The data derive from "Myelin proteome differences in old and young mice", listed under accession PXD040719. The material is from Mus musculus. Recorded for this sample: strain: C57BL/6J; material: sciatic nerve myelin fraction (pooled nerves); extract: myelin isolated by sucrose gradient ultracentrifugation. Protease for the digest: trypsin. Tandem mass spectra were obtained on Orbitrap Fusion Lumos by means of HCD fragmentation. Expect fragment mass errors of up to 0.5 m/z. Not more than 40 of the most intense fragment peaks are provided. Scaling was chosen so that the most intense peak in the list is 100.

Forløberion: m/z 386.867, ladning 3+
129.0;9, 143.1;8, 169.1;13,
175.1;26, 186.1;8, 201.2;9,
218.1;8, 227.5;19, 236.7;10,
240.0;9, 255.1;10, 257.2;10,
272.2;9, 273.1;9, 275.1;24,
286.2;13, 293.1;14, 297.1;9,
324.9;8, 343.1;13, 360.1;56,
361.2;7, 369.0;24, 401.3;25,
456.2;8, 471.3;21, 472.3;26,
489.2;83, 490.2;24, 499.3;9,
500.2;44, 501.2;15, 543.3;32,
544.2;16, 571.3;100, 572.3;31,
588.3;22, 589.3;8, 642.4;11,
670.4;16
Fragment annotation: 175.1 [y1], 201.2 [b3(2+)], 255.1 [b2-17], 272.2 [b2], 343.1 [y3-17], 360.1 [y3], 361.2 [y3 iso1], 401.3 [b3], 471.3 [y4-18], 472.3 [y4-17 or a4], 489.2 [y4], 490.2 [y4 iso1], 500.2 [b4], 501.2 [b4 iso1], 571.3 [b5], 572.3 [b5 iso1], 588.3 [y5], 589.3 [y5 iso1], 670.4 [b6]
Match: DREVAVEGQR (confidence 99%)
Calculated monoisotopic mass: 1157.5789 Da | Matched intensity: 67% | Bond coverage: 7 of 9 | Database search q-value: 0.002 | Source protein: AHNAK nucleoprotein 2 (Ahnak2, A0A7N9VR94) | Protein's organism: Mus musculus